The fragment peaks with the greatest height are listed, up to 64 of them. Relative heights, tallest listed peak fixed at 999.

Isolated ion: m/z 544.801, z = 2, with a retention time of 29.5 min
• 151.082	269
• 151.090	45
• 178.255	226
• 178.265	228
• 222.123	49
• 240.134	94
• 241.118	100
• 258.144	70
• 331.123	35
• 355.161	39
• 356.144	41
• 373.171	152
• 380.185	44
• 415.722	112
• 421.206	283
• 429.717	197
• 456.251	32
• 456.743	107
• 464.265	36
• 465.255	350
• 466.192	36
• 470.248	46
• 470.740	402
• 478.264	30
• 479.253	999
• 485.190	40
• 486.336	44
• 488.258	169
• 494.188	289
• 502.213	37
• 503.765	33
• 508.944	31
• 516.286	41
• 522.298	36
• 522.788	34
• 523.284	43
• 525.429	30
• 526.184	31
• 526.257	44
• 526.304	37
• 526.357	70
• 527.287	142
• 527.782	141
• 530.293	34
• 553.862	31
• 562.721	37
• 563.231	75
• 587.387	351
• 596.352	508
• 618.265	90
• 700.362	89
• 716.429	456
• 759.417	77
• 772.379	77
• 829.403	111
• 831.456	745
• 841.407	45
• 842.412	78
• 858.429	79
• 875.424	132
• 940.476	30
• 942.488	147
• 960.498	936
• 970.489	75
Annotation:
716.429: y6
831.456: y7
960.498: y8
258.144: b2
373.171: b3
829.403: b7
942.488: b8
240.134: b2-H2O
241.118: b2-NH3
355.161: b3-H2O
356.144: b3-NH3
Possible identities:
1) KEDQQTVLK (confidence 99%)
Elemental formula: C46H81N13O17 | Calculated mass: 1087.5873 Da | Share of listed intensity explained: 30% | Cleavages seen: 5 of 8 | Protein match: Nucleolar protein 10 (NOL10, Q9BSC4) | Position in protein: 581-589 | Species: Homo sapiens | Measured neutral mass: 1087.587 Da | Stretches of unproven order: Q4-V7
Probably mixed in: DSQYPPVQR/2 at m/z 545.27, with b3 331.123, b4 494.188, y5 596.352, y6 759.417

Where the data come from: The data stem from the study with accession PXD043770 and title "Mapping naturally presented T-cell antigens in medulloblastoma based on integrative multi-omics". The sample was obtained from Homo sapiens. Enzyme: none (no digestion step). Setup: Orbitrap Fusion Lumos, CID.